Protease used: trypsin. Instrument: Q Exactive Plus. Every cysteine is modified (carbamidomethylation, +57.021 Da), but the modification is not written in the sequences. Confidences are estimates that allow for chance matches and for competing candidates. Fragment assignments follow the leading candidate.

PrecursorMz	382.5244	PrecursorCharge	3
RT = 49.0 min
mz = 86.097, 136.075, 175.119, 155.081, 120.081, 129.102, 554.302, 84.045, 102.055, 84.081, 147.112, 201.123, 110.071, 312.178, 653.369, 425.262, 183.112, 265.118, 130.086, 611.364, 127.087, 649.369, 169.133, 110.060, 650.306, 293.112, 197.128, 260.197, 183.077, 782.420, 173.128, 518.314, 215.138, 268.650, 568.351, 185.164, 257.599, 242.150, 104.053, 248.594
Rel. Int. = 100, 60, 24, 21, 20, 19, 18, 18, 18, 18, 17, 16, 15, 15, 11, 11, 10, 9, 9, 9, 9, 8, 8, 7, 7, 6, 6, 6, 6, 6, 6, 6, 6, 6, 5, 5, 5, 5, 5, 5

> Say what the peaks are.
mz,ion
84.045,immonium E-H2O
86.097,immonium L/I
102.055,a1
110.071,immonium H
136.075,immonium Y
175.119,y1
183.077,b2-H2O
265.118,YE-CO internal
268.650,y4-H2O(2+)
293.112,YE internal
312.178,y2
425.262,y3
554.302,y4
653.369,y5
782.420,y6

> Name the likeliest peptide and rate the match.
{"EAYEVEIHR": 0.99}

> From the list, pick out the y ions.
y1, y2, y3, y4, y5 and y6.

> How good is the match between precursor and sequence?
The computed m/z is 382.5244; the error is therefore +0.1 ppm.

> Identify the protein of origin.
Protein O-linked-mannose beta-1,2-N-acetylglucosaminyltransferase 1 (Pomgnt1, Q91X88), residues 539 to 547.

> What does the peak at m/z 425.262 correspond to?
Identity of m/z 425.262: y3 - the last 3 residues (IHR), charge 1+.